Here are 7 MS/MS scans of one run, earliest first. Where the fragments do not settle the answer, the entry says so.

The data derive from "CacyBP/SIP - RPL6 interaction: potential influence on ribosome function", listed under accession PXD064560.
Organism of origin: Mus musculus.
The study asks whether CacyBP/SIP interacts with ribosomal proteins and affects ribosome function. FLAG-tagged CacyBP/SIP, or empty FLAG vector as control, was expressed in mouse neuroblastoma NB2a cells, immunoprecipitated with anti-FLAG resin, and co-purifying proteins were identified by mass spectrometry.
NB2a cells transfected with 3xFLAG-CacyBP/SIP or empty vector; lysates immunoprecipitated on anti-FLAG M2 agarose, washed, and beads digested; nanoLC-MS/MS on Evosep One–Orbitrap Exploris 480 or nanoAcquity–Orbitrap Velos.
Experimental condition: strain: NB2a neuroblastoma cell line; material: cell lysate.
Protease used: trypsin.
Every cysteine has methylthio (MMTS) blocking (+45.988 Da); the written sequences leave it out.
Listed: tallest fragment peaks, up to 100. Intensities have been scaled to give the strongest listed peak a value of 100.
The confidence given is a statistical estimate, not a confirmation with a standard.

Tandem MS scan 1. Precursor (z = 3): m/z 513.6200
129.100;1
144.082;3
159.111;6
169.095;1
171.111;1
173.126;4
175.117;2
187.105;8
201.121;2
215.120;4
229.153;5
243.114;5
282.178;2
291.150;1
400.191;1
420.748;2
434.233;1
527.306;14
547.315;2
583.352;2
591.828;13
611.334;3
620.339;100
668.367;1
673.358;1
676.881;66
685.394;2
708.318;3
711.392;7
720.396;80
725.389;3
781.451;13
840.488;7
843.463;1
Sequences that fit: {"VSLGEGRPPVLTASR": 0.99}
Modified residues: none
Molecular formula: C66H115N21O21
Mass error: -12.6 ppm
Explained intensity: 88%
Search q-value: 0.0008
Species: Mus musculus
Observed mass: 1537.838 Da
What each peak is: 159.11 a2; 169.10 b2-18; 171.11 LG internal; 173.13 SL-28 internal; 175.12 y1; 187.11 b2; 201.12 SL internal; 282.18 b3-18; 400.19 GEGR internal; 420.75 y8(2+); 434.23 y4; 527.31 y10(2+); 547.32 y5; 591.83 y11(2+); 611.33 y12-18(2+); 620.34 y12(2+); 668.37 y13-17(2+); 676.88 y13(2+); 711.39 y14-18(2+); 720.40 y14(2+); 840.49 y8

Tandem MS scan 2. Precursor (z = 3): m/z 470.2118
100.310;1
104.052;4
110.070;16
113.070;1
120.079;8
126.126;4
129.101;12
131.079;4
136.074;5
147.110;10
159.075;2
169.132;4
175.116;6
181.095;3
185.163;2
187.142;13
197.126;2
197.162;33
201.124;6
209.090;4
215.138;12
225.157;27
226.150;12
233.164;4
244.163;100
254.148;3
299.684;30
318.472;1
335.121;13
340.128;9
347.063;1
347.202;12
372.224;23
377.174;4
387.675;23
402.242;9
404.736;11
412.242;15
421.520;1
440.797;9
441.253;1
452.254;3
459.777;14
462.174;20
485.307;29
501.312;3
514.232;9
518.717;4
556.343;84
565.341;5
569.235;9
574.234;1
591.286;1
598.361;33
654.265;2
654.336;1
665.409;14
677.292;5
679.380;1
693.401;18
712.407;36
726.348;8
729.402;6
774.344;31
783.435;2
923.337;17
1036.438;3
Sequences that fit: {"GTLTLCPYHSDR": 0.99}
Modified residues: only the fixed ones
Molecular formula: C59H93N17O19S2
Mass error: -9.9 ppm
Explained intensity: 32%
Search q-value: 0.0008
Species: Mus musculus
Observed mass: 1407.614 Da
What each peak is: 110.07 immonium H; 131.08 a2; 136.07 immonium Y; 159.08 b2; 175.12 y1; 244.16 a3; 254.15 b3-18; 377.17 y3; 387.68 y6(2+); 462.17 y7(2+); 514.23 y4; 518.72 y8(2+); 569.24 y9(2+); 677.29 y5; 774.34 y6; 923.34 y7; 1036.44 y8

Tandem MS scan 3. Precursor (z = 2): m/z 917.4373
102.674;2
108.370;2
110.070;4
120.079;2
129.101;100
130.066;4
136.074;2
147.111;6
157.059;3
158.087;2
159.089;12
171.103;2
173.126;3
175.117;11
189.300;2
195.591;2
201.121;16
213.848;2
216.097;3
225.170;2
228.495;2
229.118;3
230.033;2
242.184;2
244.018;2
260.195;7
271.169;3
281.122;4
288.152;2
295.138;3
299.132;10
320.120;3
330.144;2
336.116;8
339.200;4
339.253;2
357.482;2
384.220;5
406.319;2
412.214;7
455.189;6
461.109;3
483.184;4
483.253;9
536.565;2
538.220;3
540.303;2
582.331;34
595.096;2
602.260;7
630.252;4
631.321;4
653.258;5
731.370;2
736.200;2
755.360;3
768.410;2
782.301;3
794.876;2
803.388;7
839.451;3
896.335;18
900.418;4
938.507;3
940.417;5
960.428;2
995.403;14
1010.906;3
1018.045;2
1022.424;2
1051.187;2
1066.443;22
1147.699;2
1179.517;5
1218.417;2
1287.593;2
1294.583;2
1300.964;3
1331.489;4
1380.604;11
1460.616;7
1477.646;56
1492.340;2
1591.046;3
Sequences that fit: {"DLKPSNLAVNEDCELK": 0.99}
Modified residues: only the fixed ones
Molecular formula: C76H128N20O28S2
Mass error: -2.6 ppm
Explained intensity: 61%
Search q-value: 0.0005
Species: Mus musculus
Observed mass: 1832.860 Da
What each peak is: 129.10 y1-18; 147.11 y1; 201.12 a2; 229.12 b2; 242.18 y2-18; 260.20 y2; 281.12 PSN-18 internal; 299.13 PSN internal; 339.20 b3-18; 412.21 PSNL internal; 483.25 PSNLA internal; 538.22 y4; 653.26 y5; 768.41 b7; 782.30 y6; 794.88 y14-17(2+); 803.39 y14(2+); 839.45 b8; 896.34 y7; 938.51 b9; 995.40 y8; 1066.44 y9; 1179.52 y10; 1380.60 y12; 1460.62 y13-17; 1477.65 y13

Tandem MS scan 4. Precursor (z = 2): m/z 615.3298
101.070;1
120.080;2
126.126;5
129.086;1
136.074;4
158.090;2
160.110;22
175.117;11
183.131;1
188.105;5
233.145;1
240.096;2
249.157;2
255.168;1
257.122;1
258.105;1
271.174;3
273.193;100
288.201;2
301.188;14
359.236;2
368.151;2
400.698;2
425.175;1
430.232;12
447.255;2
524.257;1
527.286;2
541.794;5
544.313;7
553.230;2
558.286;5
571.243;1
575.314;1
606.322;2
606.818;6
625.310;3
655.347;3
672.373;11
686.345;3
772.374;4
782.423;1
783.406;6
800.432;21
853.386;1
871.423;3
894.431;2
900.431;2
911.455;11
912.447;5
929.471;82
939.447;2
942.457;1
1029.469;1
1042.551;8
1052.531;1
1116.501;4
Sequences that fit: {"QTSLQQQIQR": 0.80, "QTSLQQQQIR": 0.10}
Two adjacent residues could be the other way round.
Observed mass: 1228.645 Da
What each peak is (top candidate): 101.07 a1; 158.09 y1-17; 175.12 y1; 430.23 b4; 527.29 y4-17; 544.31 y4; 558.29 b5; 606.32 p-18(2+); 606.82 p-17(2+); 655.35 y5-17; 672.37 y5; 686.35 b6; 783.41 y6-17; 800.43 y6

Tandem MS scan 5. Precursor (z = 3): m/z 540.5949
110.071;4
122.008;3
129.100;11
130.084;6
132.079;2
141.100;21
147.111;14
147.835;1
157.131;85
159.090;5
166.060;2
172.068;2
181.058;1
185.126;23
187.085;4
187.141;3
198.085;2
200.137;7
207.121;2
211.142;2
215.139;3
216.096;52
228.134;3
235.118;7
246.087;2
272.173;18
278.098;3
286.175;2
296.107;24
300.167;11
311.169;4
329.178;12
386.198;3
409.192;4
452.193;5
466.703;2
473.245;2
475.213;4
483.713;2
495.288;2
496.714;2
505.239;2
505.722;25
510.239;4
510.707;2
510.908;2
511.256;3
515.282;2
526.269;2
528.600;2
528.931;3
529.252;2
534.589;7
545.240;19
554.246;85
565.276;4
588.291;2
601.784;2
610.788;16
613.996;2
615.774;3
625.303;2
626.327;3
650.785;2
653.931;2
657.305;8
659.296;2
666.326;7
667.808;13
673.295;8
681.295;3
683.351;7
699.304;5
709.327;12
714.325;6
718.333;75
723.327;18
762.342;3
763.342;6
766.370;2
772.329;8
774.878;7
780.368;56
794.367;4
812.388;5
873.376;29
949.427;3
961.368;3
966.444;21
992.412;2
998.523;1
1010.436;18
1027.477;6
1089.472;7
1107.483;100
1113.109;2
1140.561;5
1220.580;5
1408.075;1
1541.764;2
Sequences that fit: {"ALTNLPHTDFTLCK": 0.99}
Modified residues: only the fixed ones
Molecular formula: C71H114N18O21S2
Mass error: -13.5 ppm
Explained intensity: 71%
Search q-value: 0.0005
Species: Mus musculus
Observed mass: 1618.763 Da
What each peak is: 110.07 immonium H; 129.10 y1-18; 130.08 y1-17; 147.11 y1; 157.13 a2; 185.13 b2; 187.14 LT-28 internal; 198.09 TN-18 internal; 200.14 NL-28 internal; 207.12 PH-28 internal; 211.14 LP internal; 215.14 LT internal; 216.10 TN internal; 228.13 NL internal; 235.12 PH internal; 278.10 y2-18; 286.18 b3; 296.11 y2; 311.17 LTN-18 internal; 329.18 LTN internal; 409.19 y3; 473.25 b9-18(2+); 495.29 b5-18; 496.71 y8-18(2+); 505.72 y8(2+); 510.24 y4; 534.59 p-18(3+); 545.24 y9-18(2+); 554.25 y9(2+); 601.78 y10-18(2+); 610.79 y10(2+); 657.31 y5; 659.30 y11-17(2+); 667.81 y11(2+); 699.30 PHTDFT internal; 709.33 y12-18(2+); 718.33 y12(2+); 766.37 y13-17(2+); 772.33 y6; 774.88 y13(2+); 873.38 y7; 992.41 y8-18; 1010.44 y8; 1089.47 y9-18; 1107.48 y9; 1220.58 y10

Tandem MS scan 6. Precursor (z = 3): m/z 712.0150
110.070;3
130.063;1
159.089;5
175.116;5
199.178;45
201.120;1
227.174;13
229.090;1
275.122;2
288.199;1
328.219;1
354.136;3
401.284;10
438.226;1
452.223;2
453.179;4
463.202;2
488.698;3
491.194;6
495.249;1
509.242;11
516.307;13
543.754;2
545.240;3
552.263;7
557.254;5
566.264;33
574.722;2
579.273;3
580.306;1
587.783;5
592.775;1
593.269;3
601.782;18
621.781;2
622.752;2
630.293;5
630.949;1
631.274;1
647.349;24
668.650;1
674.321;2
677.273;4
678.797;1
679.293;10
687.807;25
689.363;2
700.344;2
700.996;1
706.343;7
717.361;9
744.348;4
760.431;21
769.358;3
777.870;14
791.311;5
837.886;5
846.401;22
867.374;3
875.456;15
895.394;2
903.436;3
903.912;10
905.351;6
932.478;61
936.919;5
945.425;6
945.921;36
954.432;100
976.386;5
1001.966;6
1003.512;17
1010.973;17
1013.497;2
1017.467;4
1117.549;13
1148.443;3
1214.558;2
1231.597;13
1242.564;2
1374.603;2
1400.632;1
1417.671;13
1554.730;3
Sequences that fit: {"LITDHHWNNAGDLMDLIR": 0.99}
Modified residues: none
Molecular formula: C93H144N28O28S
Mass error: -9.1 ppm
Explained intensity: 90%
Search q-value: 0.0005
Species: Mus musculus
Observed mass: 2133.023 Da
What each peak is: 110.07 immonium H; 159.09 immonium W; 175.12 y1; 199.18 a2; 227.17 b2; 229.09 NN internal; 275.12 HH internal; 288.20 y2; 328.22 b3; 354.14 TDH internal; 401.28 y3; 438.23 y7(2+); 452.22 b7(2+); 491.19 TDHH internal; 509.24 b8(2+); 516.31 y4; 557.25 b9-18(2+); 566.26 b9(2+); 580.31 b5; 592.78 b10-18(2+); 593.27 b10-17(2+); 601.78 b10(2+); 621.78 b11-17(2+); 630.29 b11(2+); 647.35 y5; 674.32 y17(3+); 678.80 b12-18(2+); 679.29 b12-17(2+); 687.81 b12(2+); 689.36 a6; 700.34 y12-18(2+); 706.34 p-17(3+); 717.36 b6; 744.35 b13(2+); 760.43 y6; 769.36 y13-17(2+); 777.87 y13(2+); 837.89 y14-17(2+); 846.40 y14(2+); 867.37 b15(2+); 875.46 y7; 895.39 y15-17(2+); 903.44 b7; 903.91 y15(2+); 932.48 y8; 945.43 y16-18(2+); 945.92 y16-17(2+); 954.43 y16(2+); 1001.97 y17-18(2+); 1003.51 y9; 1010.97 y17(2+); 1017.47 b8; 1117.55 y10; 1214.56 y11-17; 1231.60 y11; 1242.56 b11-17; 1374.60 b12; 1400.63 y12-17; 1417.67 y12; 1554.73 y13

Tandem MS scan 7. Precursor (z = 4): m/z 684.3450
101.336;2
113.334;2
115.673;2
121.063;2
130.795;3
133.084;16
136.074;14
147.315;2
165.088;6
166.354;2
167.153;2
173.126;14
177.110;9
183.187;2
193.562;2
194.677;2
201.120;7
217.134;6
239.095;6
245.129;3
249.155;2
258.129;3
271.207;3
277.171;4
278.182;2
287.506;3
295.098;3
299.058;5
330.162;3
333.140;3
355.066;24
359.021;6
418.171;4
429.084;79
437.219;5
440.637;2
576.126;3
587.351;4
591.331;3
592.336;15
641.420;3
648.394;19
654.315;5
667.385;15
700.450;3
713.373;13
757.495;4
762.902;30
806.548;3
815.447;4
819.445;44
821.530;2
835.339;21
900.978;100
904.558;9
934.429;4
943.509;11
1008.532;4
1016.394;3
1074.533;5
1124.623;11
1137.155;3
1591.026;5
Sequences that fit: {"SLEEFNDVYLVTHLMGADLNNIVK": 0.90}
Modified residues: none
Molecular formula: C122H192N30O39S
Mass error: -6.4 ppm
Explained intensity: 46%
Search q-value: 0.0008
Species: Mus musculus
Observed mass: 2733.351 Da
What each peak is: 136.07 immonium Y; 173.13 a2; 201.12 b2; 217.13 LM-28 internal; 245.13 LM internal; 330.16 b3; 587.35 y5; 713.37 y13(2+); 762.90 y14(2+); 815.45 y7; 819.45 y15(2+); 835.34 b7; 900.98 y16(2+); 943.51 y9; 1074.53 b19(2+)